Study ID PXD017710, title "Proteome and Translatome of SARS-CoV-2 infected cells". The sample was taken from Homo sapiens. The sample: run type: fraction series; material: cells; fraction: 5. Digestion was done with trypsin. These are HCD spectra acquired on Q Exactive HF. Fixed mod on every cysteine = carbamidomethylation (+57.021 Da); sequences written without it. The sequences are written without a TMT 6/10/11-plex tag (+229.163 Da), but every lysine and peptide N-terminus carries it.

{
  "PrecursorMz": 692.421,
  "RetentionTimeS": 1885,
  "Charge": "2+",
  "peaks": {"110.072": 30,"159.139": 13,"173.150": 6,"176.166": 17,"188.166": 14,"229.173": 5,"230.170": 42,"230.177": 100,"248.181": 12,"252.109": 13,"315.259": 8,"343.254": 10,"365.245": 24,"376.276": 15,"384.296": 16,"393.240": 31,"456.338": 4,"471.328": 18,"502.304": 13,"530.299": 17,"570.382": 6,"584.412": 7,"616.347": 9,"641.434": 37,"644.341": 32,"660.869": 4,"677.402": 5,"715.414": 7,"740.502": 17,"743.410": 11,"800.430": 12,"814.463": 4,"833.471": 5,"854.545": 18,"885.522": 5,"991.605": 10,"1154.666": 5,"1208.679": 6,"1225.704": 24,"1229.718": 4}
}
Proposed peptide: ILNHSVDK
Estimated confidence: about even
Other contenders: IINHSVDK (less likely)
Mass alone cannot separate the I and L versions.
Neutral mass: 1382.827 Da
Peak assignments for the first candidate:
376.276	y1 +K
677.402	y4 +SVD
814.463	y5 +H
343.254	b1 +I
456.338	b2 +L
570.382	b3 +N
315.259	a1
110.072	imm(H)
230.170	tag ion